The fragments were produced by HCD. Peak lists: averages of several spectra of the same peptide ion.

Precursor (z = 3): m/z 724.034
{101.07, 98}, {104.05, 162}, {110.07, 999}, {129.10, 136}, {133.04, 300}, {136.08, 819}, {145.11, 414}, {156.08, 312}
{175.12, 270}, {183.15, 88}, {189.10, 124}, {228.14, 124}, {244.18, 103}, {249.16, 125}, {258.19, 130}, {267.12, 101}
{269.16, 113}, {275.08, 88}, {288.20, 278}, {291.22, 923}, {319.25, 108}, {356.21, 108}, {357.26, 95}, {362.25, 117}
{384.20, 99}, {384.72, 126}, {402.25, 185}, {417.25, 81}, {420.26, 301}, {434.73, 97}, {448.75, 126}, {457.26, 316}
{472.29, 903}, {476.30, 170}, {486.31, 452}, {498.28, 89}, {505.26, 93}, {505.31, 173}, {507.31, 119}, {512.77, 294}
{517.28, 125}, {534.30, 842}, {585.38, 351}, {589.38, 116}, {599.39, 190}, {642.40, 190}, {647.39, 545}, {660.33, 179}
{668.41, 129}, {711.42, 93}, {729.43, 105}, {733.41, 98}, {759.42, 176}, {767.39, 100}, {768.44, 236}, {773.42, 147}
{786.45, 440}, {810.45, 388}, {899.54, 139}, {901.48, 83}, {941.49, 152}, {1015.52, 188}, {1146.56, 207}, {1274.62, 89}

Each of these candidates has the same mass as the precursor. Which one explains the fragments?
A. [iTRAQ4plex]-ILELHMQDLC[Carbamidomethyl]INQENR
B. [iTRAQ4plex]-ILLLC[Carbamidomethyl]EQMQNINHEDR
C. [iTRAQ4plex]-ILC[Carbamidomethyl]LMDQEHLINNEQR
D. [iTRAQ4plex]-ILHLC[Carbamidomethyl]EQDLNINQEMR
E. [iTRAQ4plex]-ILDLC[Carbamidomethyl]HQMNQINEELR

E
Count of matched b and y ions: 4 for A, 2 for B, 3 for C, 2 for D and 15 for E.

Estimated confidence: 99%
Annotated peaks:
  110.07 imm(H)
  486.31 b3
  145.11 tag ion
  133.04 imm(C(cam))
  512.77 b7++
  288.20 y2
  175.12 y1
  1146.56 y9
  599.39 b4
  1015.52 y8
  660.33 y5
  759.42 b5
  104.05 imm(M)
  773.42 y6
  258.19 b1
  448.75 b6++
  101.07 imm(Q)
  1274.62 y10
  901.48 y7
  417.25 y3